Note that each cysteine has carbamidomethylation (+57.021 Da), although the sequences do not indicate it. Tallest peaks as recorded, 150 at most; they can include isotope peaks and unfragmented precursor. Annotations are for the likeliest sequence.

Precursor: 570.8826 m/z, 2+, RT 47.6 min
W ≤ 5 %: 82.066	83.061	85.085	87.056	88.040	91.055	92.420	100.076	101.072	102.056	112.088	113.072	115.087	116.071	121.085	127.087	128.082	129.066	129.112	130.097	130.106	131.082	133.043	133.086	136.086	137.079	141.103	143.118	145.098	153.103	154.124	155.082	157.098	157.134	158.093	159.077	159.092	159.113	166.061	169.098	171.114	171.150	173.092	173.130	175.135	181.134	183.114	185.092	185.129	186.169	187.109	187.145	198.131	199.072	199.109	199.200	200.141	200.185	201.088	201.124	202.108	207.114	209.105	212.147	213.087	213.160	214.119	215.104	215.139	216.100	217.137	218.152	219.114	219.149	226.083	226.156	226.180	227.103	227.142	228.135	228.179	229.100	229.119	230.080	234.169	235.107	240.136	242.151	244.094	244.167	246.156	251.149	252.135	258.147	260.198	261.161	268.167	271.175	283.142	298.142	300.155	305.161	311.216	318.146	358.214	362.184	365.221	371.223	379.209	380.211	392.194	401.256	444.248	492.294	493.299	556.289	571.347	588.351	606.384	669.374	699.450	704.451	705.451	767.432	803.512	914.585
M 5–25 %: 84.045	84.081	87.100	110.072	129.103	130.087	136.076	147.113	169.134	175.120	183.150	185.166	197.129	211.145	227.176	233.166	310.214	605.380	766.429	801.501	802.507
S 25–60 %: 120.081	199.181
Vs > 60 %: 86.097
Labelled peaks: 175.120 is y(1) +R | 379.209 is y(3) +GF | 492.294 is y(4) +L | 605.380 is y(5) +L | 704.451 is y(6) +V | 801.501 is y(7) +P | 401.256 is y(7)^2 | 914.585 is y(8) +L | 227.176 is b(2) +LL | 158.093 is y(1)-17 | 305.161 is y(2)-17 | 362.184 is y(3)-17 | 588.351 is y(5)-17 | 199.181 is a(2) | 143.118 is internal LG-28 | 169.134 is internal PV-28 | 171.114 is internal LG | 183.150 is internal LP-28 | 185.166 is internal VL-28 | 197.129 is internal PV | 211.145 is internal LP | 213.160 is internal VL | 310.214 is internal LPV | 86.097 is imm L/I | 112.088 is imm R-17 | 120.081 is imm F | 129.112 is imm R | 87.100 is imm L/I isotope | 121.085 is imm F isotope | 186.169 is internal VL-28 isotope | 198.131 is internal PV isotope | 200.185 is a(2) isotope | 212.147 is internal LP isotope | 228.179 is b(2) isotope | 311.216 is internal LPV isotope | 380.211 is y(3) isotope | 493.299 is y(4) isotope | 606.384 is y(5) isotope | 705.451 is y(6) isotope | 802.507 is y(7) isotope | 803.512 is y(7) 2nd isotope
Top candidate: LLLPVLLGFR
Match confidence: 99%
Not ruled out: none found
PTMs: none | Precursor error: +6.7 ppm | Share of listed intensity explained: 55% | Backbone bonds with an ion: 7 of 9 | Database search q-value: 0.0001 | Source protein: Gap junction protein (GJC3, H0VLP6) | Order not fixed by the main ion series: G8-F9

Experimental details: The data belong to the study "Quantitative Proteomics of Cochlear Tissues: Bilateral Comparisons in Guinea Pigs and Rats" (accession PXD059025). The study covers Rattus norvegicus and Cavia porcellus. Recorded for this sample: run type: fraction series; material: cochlea (whole tissue); health: healthy; extract: SDS-PAGE in-gel trypsin digest; fraction: gel slice 4. The protease here was trypsin. The mass spectrometer used was Q Exactive, with HCD as the fragmentation method.